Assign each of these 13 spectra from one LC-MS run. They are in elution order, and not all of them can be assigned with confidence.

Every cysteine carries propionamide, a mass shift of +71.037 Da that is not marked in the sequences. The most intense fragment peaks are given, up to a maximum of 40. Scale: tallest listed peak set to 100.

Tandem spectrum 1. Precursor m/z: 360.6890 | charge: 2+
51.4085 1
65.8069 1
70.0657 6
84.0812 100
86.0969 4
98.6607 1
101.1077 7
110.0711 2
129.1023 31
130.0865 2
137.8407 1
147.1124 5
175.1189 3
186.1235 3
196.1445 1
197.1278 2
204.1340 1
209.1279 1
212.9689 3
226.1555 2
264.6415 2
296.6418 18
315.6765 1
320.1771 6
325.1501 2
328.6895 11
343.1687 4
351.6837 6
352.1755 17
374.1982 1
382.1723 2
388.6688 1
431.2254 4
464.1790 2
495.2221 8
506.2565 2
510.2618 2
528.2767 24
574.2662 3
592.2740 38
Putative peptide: KPGSM[Oxidation]GK
Probability correct: 0.95
Bonds covered: 4 of 6
Fragment ions:
51.4085 1 ?
65.8069 1 ?
70.0657 6 P immonium
84.0812 100 K-NH3 immonium
86.0969 4 ?
98.6607 1 ?
101.1077 7 a1
110.0711 2 ?
129.1023 31 y1-H2O
130.0865 2 y1-NH3
137.8407 1 ?
147.1124 5 y1
175.1189 3 ?
186.1235 3 y2-H2O
196.1445 1 ?
197.1278 2 ?
204.1340 1 y2
209.1279 1 b2-NH3
212.9689 3 ?
226.1555 2 b2
264.6415 2 y6-CH4SO++
296.6418 18 y6++
315.6765 1 ?
320.1771 6 ?
325.1501 2 ?
328.6895 11 parent-CH4SO++
343.1687 4 ?
351.6837 6 parent-H2O++
352.1755 17 parent-NH3++
374.1982 1 ?
382.1723 2 ?
388.6688 1 ?
431.2254 4 y5-CH4SO
464.1790 2 ?
495.2221 8 y5
506.2565 2 ?
510.2618 2 ?
528.2767 24 y6-CH4SO
574.2662 3 b6
592.2740 38 y6

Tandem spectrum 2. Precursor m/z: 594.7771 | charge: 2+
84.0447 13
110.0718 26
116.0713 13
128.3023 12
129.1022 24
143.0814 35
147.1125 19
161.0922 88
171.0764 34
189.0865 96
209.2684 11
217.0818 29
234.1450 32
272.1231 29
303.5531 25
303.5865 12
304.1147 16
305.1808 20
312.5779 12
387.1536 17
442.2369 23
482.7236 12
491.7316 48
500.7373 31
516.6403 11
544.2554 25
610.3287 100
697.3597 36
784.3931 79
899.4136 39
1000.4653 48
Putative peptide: TSTDSSPAHASK
Probability correct: 0.99
Bonds covered: 10 of 11
Fragment ions:
84.0447 13 ?
110.0718 26 H immonium
116.0713 13 ?
128.3023 12 ?
129.1022 24 y1-H2O
143.0814 35 ?
147.1125 19 y1
161.0922 88 a2
171.0764 34 b2-H2O
189.0865 96 b2
209.2684 11 ?
217.0818 29 internal TD
234.1450 32 y2
272.1231 29 b3-H2O
303.5531 25 ?
303.5865 12 ?
304.1147 16 internal STD
305.1808 20 y3
312.5779 12 ?
387.1536 17 b4-H2O
442.2369 23 y4
482.7236 12 ?
491.7316 48 y10-H2O++
500.7373 31 y10++
516.6403 11 ?
544.2554 25 y11++
610.3287 100 y6
697.3597 36 y7
784.3931 79 y8
899.4136 39 y9
1000.4653 48 y10

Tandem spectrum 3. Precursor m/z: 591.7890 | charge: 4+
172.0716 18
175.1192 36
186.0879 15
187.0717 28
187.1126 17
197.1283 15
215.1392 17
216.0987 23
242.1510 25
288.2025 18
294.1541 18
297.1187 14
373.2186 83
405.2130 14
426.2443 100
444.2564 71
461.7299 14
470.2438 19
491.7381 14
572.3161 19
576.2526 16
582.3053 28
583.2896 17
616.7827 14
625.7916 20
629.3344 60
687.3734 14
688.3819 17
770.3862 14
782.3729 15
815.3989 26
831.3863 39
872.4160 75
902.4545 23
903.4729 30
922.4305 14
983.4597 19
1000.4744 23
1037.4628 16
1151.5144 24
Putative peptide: EEVKEAYMGNVLQGGEGQAPTR picked at isotope +1
Probability correct: 0.99
Bonds covered: 11 of 21
Source protein: Acetyl-CoA acetyltransferase, mitochondrial (ACAT1, Q29RZ0)
Fragment ions:
172.0716 18 internal GN
175.1192 36 y1
186.0879 15 internal QG
187.0717 28 internal GE
187.1126 17 y3++
197.1283 15 ?
215.1392 17 ?
216.0987 23 ?
242.1510 25 internal LQ
288.2025 18 ?
294.1541 18 ?
297.1187 14 ?
373.2186 83 y3
405.2130 14 ?
426.2443 100 y4-H2O
444.2564 71 y4
461.7299 14 ?
470.2438 19 ?
491.7381 14 y10-H2O++
572.3161 19 y5
576.2526 16 b10++
582.3053 28 ?
583.2896 17 ?
616.7827 14 b11-H2O++
625.7916 20 b11++
629.3344 60 y6
687.3734 14 ?
688.3819 17 ?
770.3862 14 ?
782.3729 15 ?
815.3989 26 y8
831.3863 39 b7-H2O
872.4160 75 y9
902.4545 23 ?
903.4729 30 ?
922.4305 14 ?
983.4597 19 y10-NH3
1000.4744 23 y10
1037.4628 16 b9
1151.5144 24 b10

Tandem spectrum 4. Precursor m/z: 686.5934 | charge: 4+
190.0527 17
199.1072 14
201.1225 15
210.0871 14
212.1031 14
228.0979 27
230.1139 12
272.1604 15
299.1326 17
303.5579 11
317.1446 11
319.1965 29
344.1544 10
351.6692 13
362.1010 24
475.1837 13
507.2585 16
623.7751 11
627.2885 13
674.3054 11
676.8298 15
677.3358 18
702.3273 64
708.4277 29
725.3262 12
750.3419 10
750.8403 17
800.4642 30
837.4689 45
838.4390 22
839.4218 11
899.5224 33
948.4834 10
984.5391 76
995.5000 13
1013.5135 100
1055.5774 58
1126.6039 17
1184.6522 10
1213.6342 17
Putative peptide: VATPVDWKN[Deamidated]GDSVM[Oxidation]VLPTIPEEEAK picked at isotope +1
Probability correct: 0.60
Close rivals: other (0.40)
Fragment ions:
190.0527 17 ?
199.1072 14 ?
201.1225 15 y2-NH3
210.0871 14 ?
212.1031 14 ?
228.0979 27 ?
230.1139 12 ?
272.1604 15 b3
299.1326 17 ?
303.5579 11 ?
317.1446 11 ?
319.1965 29 ?
344.1544 10 ?
351.6692 13 y6++
362.1010 24 ?
475.1837 13 ?
507.2585 16 y9++
623.7751 11 ?
627.2885 13 b12-H2O++
674.3054 11 ?
676.8298 15 b13-H2O++
677.3358 18 b13-H2O++ iso1
702.3273 64 y6
708.4277 29 ?
725.3262 12 ?
750.3419 10 b14-H2O++
750.8403 17 b14-NH3++
800.4642 30 ?
837.4689 45 ?
838.4390 22 ?
839.4218 11 ?
899.5224 33 ?
948.4834 10 ?
984.5391 76 ?
995.5000 13 b9-NH3
1013.5135 100 y9
1055.5774 58 ?
1126.6039 17 y10
1184.6522 10 ?
1213.6342 17 ?

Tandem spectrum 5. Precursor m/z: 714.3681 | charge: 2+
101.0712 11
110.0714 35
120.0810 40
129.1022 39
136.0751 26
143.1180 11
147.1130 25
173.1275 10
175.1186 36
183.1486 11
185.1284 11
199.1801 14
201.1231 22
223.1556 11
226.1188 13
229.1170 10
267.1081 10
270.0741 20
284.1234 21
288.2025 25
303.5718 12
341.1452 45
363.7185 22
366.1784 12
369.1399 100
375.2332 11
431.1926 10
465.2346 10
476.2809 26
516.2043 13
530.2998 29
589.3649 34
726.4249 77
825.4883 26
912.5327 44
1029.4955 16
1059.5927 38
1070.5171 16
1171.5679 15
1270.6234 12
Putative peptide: DN[Ammonia-loss]GVFSVHITSLR
Probability correct: 0.70
Close rivals: other (0.30)
Fragment ions:
101.0712 11 ?
110.0714 35 H immonium
120.0810 40 F immonium
129.1022 39 ?
136.0751 26 ?
143.1180 11 ?
147.1130 25 ?
173.1275 10 internal SL-CO
175.1186 36 y1
183.1486 11 ?
185.1284 11 ?
199.1801 14 ?
201.1231 22 internal SL
223.1556 11 ?
226.1188 13 ?
229.1170 10 ?
267.1081 10 ?
270.0741 20 b3
284.1234 21 ?
288.2025 25 y2
303.5718 12 ?
341.1452 45 a4
363.7185 22 y6++
366.1784 12 ?
369.1399 100 b4
375.2332 11 y3
431.1926 10 ?
465.2346 10 ?
476.2809 26 y4
516.2043 13 b5
530.2998 29 y9++
589.3649 34 y5
726.4249 77 y6
825.4883 26 y7
912.5327 44 y8
1029.4955 16 ?
1059.5927 38 y9
1070.5171 16 ?
1171.5679 15 ?
1270.6234 12 ?

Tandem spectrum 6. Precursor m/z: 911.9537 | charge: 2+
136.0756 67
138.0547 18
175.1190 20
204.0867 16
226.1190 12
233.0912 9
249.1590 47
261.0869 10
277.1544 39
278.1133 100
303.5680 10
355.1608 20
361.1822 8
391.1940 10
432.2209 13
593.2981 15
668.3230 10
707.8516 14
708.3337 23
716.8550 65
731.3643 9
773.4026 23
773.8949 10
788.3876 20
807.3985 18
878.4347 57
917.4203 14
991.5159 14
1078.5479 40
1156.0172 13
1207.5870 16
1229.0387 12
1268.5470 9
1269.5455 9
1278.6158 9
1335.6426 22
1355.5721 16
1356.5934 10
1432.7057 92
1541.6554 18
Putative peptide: YNLPGAESLAVDW[Dioxidation]VTR
Probability correct: 0.85
Close rivals: other (0.15)
Bonds covered: 12 of 15
Source protein: Low-density lipoprotein receptor-related protein 2 (LRP2, F1N6H1)
Fragment ions:
136.0756 67 Y immonium
138.0547 18 ?
175.1190 20 y1
204.0867 16 ?
226.1190 12 internal PGA
233.0912 9 ?
249.1590 47 ?
261.0869 10 b2-NH3
277.1544 39 ?
278.1133 100 b2
303.5680 10 ?
355.1608 20 internal PGAE
361.1822 8 ?
391.1940 10 b3
432.2209 13 ?
593.2981 15 y4
668.3230 10 y12++
707.8516 14 y13-H2O++
708.3337 23 y5
716.8550 65 y13++
731.3643 9 ?
773.4026 23 y14++
773.8949 10 ?
788.3876 20 ?
807.3985 18 y6
878.4347 57 y7
917.4203 14 ?
991.5159 14 y8
1078.5479 40 y9
1156.0172 13 ?
1207.5870 16 y10
1229.0387 12 ?
1268.5470 9 ?
1269.5455 9 ?
1278.6158 9 y11
1335.6426 22 y12
1355.5721 16 ?
1356.5934 10 ?
1432.7057 92 y13
1541.6554 18 ?

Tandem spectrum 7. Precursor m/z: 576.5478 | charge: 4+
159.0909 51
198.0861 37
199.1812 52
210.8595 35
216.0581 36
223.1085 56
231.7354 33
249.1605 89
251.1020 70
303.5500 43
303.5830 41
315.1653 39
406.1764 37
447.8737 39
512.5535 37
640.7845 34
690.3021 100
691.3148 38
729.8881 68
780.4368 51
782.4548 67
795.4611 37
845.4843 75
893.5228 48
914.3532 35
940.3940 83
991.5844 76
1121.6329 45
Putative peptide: IYPHGLVLLDLQSYDGDAQGK picked at isotope +1
Probability correct: 0.90
Bonds covered: 5 of 20
Source protein: Spermine synthase (SMS, Q3SZA5)
Fragment ions:
159.0909 51 ?
198.0861 37 ?
199.1812 52 ?
210.8595 35 ?
216.0581 36 ?
223.1085 56 ?
231.7354 33 ?
249.1605 89 a2
251.1020 70 ?
303.5500 43 ?
303.5830 41 ?
315.1653 39 y3-NH3
406.1764 37 ?
447.8737 39 ?
512.5535 37 ?
640.7845 34 ?
690.3021 100 y7
691.3148 38 ?
729.8881 68 ?
780.4368 51 b7
782.4548 67 ?
795.4611 37 ?
845.4843 75 ?
893.5228 48 b8
914.3532 35 ?
940.3940 83 y9
991.5844 76 ?
1121.6329 45 b10

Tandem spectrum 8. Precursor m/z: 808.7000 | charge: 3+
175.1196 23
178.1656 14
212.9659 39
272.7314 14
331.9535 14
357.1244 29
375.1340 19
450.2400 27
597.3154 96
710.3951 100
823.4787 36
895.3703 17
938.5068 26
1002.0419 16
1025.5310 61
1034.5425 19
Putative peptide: EMNPPDNIDNEESDIIFFQR picked at isotope +1
Probability correct: 0.85
Close rivals: other (0.15)
Bonds covered: 8 of 19
Fragment ions:
175.1196 23 y1
178.1656 14 ?
212.9659 39 ?
272.7314 14 ?
331.9535 14 ?
357.1244 29 b3-H2O
375.1340 19 b3
450.2400 27 y3
597.3154 96 y4
710.3951 100 y5
823.4787 36 y6
895.3703 17 ?
938.5068 26 y7
1002.0419 16 ?
1025.5310 61 y8
1034.5425 19 ?

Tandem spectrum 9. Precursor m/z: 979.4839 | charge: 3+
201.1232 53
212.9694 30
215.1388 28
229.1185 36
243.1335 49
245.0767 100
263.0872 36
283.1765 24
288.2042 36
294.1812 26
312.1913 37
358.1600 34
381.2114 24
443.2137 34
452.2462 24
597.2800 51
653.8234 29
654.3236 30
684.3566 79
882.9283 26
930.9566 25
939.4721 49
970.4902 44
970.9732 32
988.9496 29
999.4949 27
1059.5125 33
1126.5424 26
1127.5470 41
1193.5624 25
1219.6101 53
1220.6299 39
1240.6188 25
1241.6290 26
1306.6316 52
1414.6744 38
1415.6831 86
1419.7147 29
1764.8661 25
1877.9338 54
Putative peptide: LEGTNVHEAQNILSNSGLPITSAVDLED
Probability correct: 0.90
Bonds covered: 7 of 27
Fragment ions:
201.1232 53 internal LS
212.9694 30 ?
215.1388 28 a2
229.1185 36 internal DL
243.1335 49 b2
245.0767 100 y2-H2O
263.0872 36 y2
283.1765 24 ?
288.2042 36 ?
294.1812 26 internal PIT-H2O
312.1913 37 internal PIT
358.1600 34 y3-H2O
381.2114 24 ?
443.2137 34 ?
452.2462 24 ?
597.2800 51 b11++
653.8234 29 b12++
654.3236 30 b12++ iso1
684.3566 79 ?
882.9283 26 b17++
930.9566 25 b18-NH3++
939.4721 49 b18++
970.4902 44 ?
970.9732 32 ?
988.9496 29 ?
999.4949 27 ?
1059.5125 33 y10
1126.5424 26 ?
1127.5470 41 ?
1193.5624 25 b11
1219.6101 53 ?
1220.6299 39 ?
1240.6188 25 ?
1241.6290 26 ?
1306.6316 52 b12
1414.6744 38 ?
1415.6831 86 ?
1419.7147 29 b13
1764.8661 25 b17
1877.9338 54 b18

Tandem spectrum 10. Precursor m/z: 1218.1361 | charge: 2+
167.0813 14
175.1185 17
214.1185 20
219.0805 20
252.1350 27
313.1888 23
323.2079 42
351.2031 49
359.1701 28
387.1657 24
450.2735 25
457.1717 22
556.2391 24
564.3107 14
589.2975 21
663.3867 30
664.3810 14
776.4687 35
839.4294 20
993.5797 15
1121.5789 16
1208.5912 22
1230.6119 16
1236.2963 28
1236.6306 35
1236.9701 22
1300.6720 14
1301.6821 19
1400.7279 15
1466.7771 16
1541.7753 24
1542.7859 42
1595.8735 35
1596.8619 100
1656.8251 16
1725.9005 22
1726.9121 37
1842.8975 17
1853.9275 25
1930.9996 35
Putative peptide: SMITAGFEPVVIEN[Deamidated]ILEGDELR picked at isotope +2
Probability correct: 0.45
Close rivals: SMITAGFEPVVIENILEGDELR picked at isotope +3 (0.10); GPFIRRGPPFPPPPPGSMYGGPR picked at isotope +1 (0.10); other (0.35)
Fragment ions for the leading candidate:
167.0813 14 ?
175.1185 17 y1
214.1185 20 ?
219.0805 20 b2
252.1350 27 ?
313.1888 23 ?
323.2079 42 ?
351.2031 49 ?
359.1701 28 ?
387.1657 24 ?
450.2735 25 ?
457.1717 22 ?
556.2391 24 ?
564.3107 14 ?
589.2975 21 y5
663.3867 30 ?
664.3810 14 ?
776.4687 35 ?
839.4294 20 ?
993.5797 15 ?
1121.5789 16 ?
1208.5912 22 parent-NH3++
1230.6119 16 ?
1236.2963 28 ?
1236.6306 35 ?
1236.9701 22 ?
1300.6720 14 ?
1301.6821 19 y11
1400.7279 15 y12
1466.7771 16 ?
1541.7753 24 ?
1542.7859 42 ?
1595.8735 35 ?
1596.8619 100 y14
1656.8251 16 ?
1725.9005 22 y15
1726.9121 37 y15 iso1
1842.8975 17 ?
1853.9275 25 ?
1930.9996 35 ?

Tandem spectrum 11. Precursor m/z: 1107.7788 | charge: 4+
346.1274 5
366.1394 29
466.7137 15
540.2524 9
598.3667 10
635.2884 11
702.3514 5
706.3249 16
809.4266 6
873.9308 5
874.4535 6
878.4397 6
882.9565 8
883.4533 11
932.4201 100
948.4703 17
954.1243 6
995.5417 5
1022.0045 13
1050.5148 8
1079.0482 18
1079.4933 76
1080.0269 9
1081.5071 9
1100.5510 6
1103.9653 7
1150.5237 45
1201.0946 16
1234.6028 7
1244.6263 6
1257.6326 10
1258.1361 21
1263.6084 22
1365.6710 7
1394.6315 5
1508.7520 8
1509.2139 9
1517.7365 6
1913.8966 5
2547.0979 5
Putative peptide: IKPAWVQADHGAELTFMFGGPFLTDESSMLAFPEATEEEK picked at isotope +1
Probability correct: 0.90
Bonds covered: 15 of 39
Source protein: Carboxylic ester hydrolase (CES3, F1MI11)
Fragment ions:
346.1274 5 ?
366.1394 29 ?
466.7137 15 y8++
540.2524 9 y9++
598.3667 10 ?
635.2884 11 y5
702.3514 5 b13++
706.3249 16 y6
809.4266 6 b15++
873.9308 5 ?
874.4535 6 b16-NH3++
878.4397 6 ?
882.9565 8 b16++
883.4533 11 b16++ iso1
932.4201 100 y8
948.4703 17 b17++
954.1243 6 ?
995.5417 5 ?
1022.0045 13 b18++
1050.5148 8 b19++
1079.0482 18 ?
1079.4933 76 y9
1080.0269 9 ?
1081.5071 9 ?
1100.5510 6 ?
1103.9653 7 ?
1150.5237 45 y10
1201.0946 16 b22++
1234.6028 7 ?
1244.6263 6 ?
1257.6326 10 b23++
1258.1361 21 b23++ iso1
1263.6084 22 y11
1365.6710 7 b25++
1394.6315 5 ?
1508.7520 8 ?
1509.2139 9 ?
1517.7365 6 ?
1913.8966 5 ?
2547.0979 5 ?

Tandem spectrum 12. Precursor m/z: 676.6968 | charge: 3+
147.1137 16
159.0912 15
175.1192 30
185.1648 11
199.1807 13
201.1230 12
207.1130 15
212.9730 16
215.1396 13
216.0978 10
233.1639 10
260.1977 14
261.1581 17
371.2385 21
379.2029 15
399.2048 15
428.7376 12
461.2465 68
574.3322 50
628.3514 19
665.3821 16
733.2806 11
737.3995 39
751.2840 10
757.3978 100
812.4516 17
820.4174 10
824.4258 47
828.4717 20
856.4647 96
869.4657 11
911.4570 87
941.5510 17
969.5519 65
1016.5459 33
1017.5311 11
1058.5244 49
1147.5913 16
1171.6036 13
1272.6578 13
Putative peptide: RVSVWEVLFSSYLSQAR picked at isotope +1
Probability correct: 0.99
Bonds covered: 10 of 16
Source protein: Epiplakin 1 (EPPK1, A0A3Q1LMV9)
Fragment ions:
147.1137 16 ?
159.0912 15 W immonium
175.1192 30 y1
185.1648 11 ?
199.1807 13 ?
201.1230 12 internal LS
207.1130 15 ?
212.9730 16 ?
215.1396 13 ?
216.0978 10 internal SQ
233.1639 10 internal LF-CO
260.1977 14 ?
261.1581 17 internal LF
371.2385 21 ?
379.2029 15 b6++
399.2048 15 ?
428.7376 12 b7++
461.2465 68 y4
574.3322 50 y5
628.3514 19 b5
665.3821 16 ?
733.2806 11 ?
737.3995 39 y6
751.2840 10 ?
757.3978 100 b6
812.4516 17 ?
820.4174 10 ?
824.4258 47 y7
828.4717 20 a7
856.4647 96 b7
869.4657 11 ?
911.4570 87 y8
941.5510 17 a8
969.5519 65 b8
1016.5459 33 ?
1017.5311 11 ?
1058.5244 49 y9
1147.5913 16 ?
1171.6036 13 y10
1272.6578 13 ?

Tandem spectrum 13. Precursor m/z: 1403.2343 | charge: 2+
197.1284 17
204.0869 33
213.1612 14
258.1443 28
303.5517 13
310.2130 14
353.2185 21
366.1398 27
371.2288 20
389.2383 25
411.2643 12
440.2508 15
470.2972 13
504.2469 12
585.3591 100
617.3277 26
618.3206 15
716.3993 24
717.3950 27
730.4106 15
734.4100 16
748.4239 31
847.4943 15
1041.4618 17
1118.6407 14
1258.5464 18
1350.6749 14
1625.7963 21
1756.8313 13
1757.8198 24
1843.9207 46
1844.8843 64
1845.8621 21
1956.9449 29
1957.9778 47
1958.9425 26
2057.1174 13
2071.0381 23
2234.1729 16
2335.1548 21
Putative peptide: VISAVTYIISMFEDDKELYPVIEK picked at isotope +3
Probability correct: 0.90
Bonds covered: 9 of 23
Source protein: Glutamyl aminopeptidase (ENPEP, Q32LQ0)
Fragment ions:
197.1284 17 ?
204.0869 33 ?
213.1612 14 b2
258.1443 28 y2-H2O
303.5517 13 ?
310.2130 14 internal PVI
353.2185 21 b4-H2O
366.1398 27 ?
371.2288 20 b4
389.2383 25 y3
411.2643 12 ?
440.2508 15 ?
470.2972 13 b5
504.2469 12 ?
585.3591 100 y5
617.3277 26 ?
618.3206 15 ?
716.3993 24 b7-H2O
717.3950 27 ?
730.4106 15 y6-H2O
734.4100 16 b7
748.4239 31 y6
847.4943 15 b8
1041.4618 17 ?
1118.6407 14 y9
1258.5464 18 ?
1350.6749 14 ?
1625.7963 21 ?
1756.8313 13 ?
1757.8198 24 ?
1843.9207 46 ?
1844.8843 64 ?
1845.8621 21 ?
1956.9449 29 ?
1957.9778 47 ?
1958.9425 26 ?
2057.1174 13 ?
2071.0381 23 ?
2234.1729 16 ?
2335.1548 21 ?

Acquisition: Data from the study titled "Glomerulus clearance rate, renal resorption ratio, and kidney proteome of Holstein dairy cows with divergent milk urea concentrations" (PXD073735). The biological source of the sample is Bos taurus. Recorded for this sample: strain: German Holstein; material: kidney cortex and medulla; medium: total mixed ration, 15% crude protein. enzyme=trypsin. Acquired on Q Exactive HF.